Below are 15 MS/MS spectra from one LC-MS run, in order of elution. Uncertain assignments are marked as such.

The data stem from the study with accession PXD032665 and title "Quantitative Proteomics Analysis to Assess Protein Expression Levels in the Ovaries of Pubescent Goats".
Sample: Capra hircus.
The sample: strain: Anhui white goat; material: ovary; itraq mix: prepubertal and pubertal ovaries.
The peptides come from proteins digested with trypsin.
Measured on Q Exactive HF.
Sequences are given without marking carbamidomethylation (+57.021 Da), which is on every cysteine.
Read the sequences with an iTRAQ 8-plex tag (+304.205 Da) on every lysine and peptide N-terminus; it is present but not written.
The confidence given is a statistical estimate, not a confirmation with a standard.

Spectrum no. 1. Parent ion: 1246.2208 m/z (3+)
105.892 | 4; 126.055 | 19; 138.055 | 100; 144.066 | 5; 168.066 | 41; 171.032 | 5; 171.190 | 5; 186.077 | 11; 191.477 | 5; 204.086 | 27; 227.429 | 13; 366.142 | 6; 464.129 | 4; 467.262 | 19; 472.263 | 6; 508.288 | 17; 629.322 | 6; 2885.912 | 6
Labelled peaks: no ion series assigned
Best match: unknown

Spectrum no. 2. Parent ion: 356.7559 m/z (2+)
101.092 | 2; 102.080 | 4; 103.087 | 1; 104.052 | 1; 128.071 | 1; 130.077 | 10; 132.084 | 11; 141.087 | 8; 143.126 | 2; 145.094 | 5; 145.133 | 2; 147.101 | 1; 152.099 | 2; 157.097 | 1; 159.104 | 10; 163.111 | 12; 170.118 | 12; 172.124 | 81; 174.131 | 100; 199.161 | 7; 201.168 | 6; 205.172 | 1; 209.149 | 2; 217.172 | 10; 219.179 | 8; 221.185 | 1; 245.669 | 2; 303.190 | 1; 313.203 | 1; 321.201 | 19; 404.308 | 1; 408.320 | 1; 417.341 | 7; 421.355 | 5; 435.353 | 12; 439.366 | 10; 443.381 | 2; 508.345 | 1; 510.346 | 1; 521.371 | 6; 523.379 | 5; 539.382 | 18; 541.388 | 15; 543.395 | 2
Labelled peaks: no ion series assigned
Best match: unidentified

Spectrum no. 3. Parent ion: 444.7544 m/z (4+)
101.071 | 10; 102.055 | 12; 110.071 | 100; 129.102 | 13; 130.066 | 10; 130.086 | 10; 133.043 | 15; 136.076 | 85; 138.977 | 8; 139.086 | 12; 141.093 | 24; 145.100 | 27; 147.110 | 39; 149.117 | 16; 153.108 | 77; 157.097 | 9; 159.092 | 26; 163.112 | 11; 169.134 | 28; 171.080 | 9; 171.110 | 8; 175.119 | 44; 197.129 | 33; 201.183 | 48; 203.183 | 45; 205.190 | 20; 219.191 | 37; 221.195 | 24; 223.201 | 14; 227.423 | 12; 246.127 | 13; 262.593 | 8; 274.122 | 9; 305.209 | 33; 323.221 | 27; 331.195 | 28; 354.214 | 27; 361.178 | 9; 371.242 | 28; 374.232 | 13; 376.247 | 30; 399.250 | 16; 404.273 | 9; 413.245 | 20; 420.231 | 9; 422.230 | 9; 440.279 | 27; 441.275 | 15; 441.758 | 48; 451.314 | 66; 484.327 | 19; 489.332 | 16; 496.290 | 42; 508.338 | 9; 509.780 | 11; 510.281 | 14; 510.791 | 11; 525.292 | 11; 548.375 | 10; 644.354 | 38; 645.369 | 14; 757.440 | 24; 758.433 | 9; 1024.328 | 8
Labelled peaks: no ion series assigned
Best match: none found

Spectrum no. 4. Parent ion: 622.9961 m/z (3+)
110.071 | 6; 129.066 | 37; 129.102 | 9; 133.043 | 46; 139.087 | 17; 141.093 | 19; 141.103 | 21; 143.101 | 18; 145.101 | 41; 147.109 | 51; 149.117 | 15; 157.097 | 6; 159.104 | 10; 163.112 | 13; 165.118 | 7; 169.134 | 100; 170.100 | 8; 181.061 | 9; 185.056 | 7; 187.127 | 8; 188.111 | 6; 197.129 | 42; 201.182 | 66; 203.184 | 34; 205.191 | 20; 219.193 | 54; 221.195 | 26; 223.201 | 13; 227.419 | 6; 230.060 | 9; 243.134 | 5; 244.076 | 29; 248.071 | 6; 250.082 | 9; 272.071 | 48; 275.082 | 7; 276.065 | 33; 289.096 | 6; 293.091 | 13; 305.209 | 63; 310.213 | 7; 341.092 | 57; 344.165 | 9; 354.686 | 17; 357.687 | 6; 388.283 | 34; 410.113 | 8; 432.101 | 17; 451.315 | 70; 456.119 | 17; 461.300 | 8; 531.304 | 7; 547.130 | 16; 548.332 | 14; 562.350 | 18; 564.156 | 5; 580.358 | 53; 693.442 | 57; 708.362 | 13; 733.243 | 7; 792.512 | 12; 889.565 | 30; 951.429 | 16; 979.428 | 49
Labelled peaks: no ion series assigned
Best match: none found

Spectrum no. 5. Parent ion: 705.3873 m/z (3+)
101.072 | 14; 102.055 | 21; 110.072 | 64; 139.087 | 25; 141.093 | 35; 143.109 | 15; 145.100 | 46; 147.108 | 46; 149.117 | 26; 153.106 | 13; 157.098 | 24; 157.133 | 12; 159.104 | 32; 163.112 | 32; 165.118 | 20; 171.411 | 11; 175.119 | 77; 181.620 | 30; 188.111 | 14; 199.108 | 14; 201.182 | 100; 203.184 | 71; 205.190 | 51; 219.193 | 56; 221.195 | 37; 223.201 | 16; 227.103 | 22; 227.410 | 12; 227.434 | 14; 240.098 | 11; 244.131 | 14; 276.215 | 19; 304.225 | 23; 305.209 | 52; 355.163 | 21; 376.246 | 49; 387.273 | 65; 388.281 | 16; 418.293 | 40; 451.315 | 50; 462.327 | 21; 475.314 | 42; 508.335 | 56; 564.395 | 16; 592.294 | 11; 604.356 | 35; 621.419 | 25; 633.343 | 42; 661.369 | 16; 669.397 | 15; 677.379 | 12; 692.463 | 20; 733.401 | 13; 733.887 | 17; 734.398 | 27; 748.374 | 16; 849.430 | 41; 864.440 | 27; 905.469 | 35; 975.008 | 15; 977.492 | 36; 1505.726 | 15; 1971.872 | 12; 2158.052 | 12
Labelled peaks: y1+ +R (175.119); y3+ +VI (387.273); y5+ +MD (633.343); y6+ +D (748.374); y7+ +T (849.430); b1+ +L (418.293); b2+ +G (475.314); b3+ +E (604.356); b10++ (864.440); b11-NH3++ (905.469); imm(E) (102.055)
Best match: LGENDKTDMDVIR (prob. 80%); else another sequence or form (prob. 20%)

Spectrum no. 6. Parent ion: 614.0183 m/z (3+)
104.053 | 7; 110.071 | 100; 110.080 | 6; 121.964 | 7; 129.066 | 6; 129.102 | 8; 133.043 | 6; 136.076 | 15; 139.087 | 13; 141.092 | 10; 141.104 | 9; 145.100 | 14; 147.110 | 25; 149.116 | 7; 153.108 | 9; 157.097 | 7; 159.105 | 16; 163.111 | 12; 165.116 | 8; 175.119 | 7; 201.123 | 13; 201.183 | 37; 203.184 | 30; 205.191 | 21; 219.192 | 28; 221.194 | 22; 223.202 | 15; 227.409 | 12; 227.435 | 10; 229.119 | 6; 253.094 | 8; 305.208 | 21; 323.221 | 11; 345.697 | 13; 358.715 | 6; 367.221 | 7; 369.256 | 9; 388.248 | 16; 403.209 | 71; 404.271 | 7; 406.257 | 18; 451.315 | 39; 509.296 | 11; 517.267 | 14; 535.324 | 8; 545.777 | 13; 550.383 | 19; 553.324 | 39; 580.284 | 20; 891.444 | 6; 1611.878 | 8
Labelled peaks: y1+ +K (451.315); y2+ +V (550.383); y5++ +GSI (404.271); b1+ +T (406.257); b2+ +F (553.324); b3++ +H (345.697); b4++ +D (403.209); b6++ +LD (517.267); b7++ +G (545.777); b2-H2O+ (535.324); b8-H2O++ (580.284); int SI (201.123); int DL (229.119); int HD (253.094); imm(H) (110.071)
Best match: TFHDLDGSIVK (prob. 95%)

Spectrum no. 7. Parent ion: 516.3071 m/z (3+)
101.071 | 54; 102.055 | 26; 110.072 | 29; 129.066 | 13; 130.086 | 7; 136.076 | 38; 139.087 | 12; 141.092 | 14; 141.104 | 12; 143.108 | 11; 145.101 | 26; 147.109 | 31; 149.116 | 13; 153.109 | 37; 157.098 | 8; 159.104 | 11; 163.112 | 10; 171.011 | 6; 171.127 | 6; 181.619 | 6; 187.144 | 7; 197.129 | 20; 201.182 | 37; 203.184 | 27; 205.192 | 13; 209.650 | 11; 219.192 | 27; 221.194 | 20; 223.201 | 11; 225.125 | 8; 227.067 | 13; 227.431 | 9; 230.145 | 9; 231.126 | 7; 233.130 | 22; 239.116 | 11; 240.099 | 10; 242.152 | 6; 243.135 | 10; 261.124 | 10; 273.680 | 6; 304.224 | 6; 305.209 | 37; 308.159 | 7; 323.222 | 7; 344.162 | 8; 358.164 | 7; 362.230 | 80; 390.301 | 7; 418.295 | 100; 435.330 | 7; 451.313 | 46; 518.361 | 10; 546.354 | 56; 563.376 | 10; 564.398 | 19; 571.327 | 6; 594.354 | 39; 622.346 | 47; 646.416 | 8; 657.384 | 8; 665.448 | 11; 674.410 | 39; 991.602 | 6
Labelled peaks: no ion series assigned
Best match: unassigned

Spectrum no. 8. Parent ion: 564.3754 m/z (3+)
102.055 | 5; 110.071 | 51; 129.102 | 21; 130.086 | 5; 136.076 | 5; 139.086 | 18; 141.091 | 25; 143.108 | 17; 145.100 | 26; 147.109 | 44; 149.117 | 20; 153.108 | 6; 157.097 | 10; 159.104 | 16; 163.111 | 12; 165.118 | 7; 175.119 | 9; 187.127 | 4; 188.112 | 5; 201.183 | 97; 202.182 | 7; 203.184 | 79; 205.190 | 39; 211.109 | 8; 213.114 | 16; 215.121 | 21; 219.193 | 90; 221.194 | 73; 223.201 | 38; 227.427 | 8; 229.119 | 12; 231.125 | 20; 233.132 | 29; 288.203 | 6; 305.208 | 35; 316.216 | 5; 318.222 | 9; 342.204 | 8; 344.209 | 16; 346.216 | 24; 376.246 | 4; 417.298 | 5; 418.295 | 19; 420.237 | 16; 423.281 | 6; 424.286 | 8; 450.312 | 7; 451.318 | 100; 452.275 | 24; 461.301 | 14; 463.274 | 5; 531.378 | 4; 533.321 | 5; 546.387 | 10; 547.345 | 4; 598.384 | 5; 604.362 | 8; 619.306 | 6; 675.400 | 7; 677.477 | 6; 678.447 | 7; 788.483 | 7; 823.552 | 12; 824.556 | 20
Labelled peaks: no ion series assigned
Best match: no reliable match

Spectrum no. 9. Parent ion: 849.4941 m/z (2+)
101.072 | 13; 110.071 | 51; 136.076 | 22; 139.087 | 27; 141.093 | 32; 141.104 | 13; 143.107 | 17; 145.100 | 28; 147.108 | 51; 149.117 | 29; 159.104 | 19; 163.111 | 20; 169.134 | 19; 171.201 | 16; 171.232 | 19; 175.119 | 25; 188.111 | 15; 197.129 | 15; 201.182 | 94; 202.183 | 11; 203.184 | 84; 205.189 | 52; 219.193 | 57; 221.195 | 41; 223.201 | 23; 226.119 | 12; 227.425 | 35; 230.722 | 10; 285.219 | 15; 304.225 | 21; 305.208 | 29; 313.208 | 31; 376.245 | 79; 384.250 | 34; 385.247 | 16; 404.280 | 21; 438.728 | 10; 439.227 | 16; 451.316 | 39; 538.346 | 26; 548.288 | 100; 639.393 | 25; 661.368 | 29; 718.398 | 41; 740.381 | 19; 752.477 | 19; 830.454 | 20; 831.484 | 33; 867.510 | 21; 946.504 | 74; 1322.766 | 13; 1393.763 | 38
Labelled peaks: y1+ +K (451.316); y2+ +S (538.346); y3+ +T (639.393); y4+ +L (752.477); y5+ +D (867.510); b1+ +A (376.245); b3+ +GD (548.288); b4+ +L (661.368); b5+ +G (718.398); b6+ +L (831.484); b7+ +D (946.504); tag ion (305.208)
Best match: AGDLGLDLTSK (prob. 99%)

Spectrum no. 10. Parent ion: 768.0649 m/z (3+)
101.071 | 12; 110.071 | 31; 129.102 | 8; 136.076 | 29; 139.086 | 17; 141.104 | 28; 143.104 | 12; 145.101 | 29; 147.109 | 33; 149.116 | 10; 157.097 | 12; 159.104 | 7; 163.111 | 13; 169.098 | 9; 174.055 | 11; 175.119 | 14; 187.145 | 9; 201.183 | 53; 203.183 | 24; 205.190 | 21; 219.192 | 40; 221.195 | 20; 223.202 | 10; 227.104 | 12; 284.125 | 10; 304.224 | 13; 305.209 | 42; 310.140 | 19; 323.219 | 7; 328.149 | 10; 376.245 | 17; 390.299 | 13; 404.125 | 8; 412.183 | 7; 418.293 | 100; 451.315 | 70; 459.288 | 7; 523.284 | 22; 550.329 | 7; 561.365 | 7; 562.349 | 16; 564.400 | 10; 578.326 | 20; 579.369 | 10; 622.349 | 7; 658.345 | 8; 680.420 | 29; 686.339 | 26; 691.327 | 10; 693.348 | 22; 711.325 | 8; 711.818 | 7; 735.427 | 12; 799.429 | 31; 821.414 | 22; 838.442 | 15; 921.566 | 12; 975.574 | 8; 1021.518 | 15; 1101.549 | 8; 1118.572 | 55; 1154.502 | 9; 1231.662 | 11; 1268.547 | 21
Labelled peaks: no ion series assigned
Best match: none found

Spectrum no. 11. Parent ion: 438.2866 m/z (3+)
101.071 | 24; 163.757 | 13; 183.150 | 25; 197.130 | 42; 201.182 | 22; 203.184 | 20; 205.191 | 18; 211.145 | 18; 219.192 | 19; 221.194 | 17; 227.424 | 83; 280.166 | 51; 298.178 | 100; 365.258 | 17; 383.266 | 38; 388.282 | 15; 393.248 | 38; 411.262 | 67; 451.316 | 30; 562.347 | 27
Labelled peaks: no ion series assigned
Best match: not identified

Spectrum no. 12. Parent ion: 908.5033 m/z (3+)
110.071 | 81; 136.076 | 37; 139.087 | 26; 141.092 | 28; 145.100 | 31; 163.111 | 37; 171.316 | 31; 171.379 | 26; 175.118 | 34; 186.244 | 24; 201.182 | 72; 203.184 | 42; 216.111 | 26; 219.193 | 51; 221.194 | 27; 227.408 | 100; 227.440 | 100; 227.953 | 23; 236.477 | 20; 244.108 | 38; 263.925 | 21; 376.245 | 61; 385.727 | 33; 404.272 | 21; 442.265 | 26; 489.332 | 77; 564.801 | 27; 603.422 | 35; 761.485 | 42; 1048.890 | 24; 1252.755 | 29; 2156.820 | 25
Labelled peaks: no ion series assigned
Best match: not identified

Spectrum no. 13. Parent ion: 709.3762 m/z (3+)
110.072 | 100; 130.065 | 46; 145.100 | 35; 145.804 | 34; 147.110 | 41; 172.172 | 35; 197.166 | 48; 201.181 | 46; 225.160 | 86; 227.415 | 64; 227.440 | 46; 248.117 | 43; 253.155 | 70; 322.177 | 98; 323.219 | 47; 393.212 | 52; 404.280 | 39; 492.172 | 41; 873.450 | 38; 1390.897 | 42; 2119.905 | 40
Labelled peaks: no ion series assigned
Best match: unassigned

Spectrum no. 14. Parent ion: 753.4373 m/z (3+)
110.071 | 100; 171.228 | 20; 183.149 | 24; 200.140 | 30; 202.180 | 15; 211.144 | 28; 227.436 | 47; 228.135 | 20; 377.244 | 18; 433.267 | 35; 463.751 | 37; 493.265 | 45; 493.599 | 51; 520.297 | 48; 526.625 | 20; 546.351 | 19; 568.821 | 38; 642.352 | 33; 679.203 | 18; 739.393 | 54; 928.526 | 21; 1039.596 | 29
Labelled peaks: b1+ +Q (433.267); b2+ +L (546.351); b5++ +HQD (463.751); b6+ +L (1039.596); b6++ (520.297); b7++ +P (568.821); b8++ +F (642.352); b10++ +HG (739.393); int LP-CO (183.149); int IN-CO (200.140); int LP (211.144); int IN (228.135); imm(H) (110.071)
Best match: QLHQDLPFHGVPLINLL (prob. 80%); else another sequence or form (prob. 20%)

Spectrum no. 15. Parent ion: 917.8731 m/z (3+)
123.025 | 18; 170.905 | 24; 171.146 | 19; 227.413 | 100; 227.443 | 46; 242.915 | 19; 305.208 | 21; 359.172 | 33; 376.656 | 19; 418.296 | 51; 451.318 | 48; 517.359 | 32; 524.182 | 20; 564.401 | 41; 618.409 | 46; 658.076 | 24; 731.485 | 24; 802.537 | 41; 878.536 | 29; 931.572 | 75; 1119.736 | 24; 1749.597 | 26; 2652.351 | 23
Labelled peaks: y1+ +K (451.318); y2+ +I (564.401); y4+ +WQ (878.536); b1+ +I (418.296); b2+ +V (517.359); b3+ +T (618.409); b4+ +I (731.485); b5+ +A (802.537); b6+ +E (931.572); int PFN (359.172); tag ion (305.208)
Best match: IVTIAEPFNTELQLWQIK (prob. 90%)